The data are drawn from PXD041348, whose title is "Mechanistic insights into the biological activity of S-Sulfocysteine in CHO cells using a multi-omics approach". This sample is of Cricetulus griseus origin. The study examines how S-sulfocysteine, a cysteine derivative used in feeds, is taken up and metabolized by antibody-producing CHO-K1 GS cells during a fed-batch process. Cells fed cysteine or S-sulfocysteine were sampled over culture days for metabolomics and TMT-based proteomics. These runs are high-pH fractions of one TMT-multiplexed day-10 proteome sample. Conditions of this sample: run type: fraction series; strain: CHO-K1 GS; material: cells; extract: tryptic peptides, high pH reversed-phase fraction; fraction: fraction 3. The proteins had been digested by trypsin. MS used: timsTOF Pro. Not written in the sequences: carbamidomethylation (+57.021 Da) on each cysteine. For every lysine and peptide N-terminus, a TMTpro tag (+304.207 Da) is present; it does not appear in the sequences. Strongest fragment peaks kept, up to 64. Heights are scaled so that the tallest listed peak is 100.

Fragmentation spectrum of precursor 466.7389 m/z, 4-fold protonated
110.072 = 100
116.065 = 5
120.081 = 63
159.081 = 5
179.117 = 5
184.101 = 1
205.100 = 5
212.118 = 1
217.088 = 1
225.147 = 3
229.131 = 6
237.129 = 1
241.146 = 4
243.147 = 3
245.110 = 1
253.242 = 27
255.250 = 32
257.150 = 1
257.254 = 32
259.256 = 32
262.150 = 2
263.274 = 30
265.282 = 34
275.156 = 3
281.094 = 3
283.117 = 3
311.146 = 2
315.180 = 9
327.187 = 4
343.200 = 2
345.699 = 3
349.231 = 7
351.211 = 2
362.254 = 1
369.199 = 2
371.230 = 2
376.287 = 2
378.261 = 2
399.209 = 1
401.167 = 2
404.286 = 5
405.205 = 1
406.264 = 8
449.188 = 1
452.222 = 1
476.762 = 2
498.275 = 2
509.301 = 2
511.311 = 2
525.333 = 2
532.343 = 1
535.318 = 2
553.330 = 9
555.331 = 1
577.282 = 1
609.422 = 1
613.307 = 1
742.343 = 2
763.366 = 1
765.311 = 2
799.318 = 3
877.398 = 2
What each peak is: 110.072 -> imm. H, 120.081 -> imm. F, 553.330 -> b2+, 406.264 -> b1+, 345.699 -> b3++, 498.275 -> y4+, 262.150 -> y2+, 378.261 -> a1+, 742.343 -> y6+, 525.333 -> a2+, 535.318 -> b2-H2O+, 399.209 -> y3+, 613.307 -> y5+
Match: TFHFDAVEDVHSR, 99%
Modified residues: only the fixed ones | Chemical formula: C77[13C]7H123N21[15N]2O25 | Monoisotopic mass: 1862.9236 Da | Explained intensity: 40% | From protein: Leukocyte elastase inhibitor (Serpinb1, G3GWX6) | Organism: Cricetulus griseus | Neutral mass: 1862.926 Da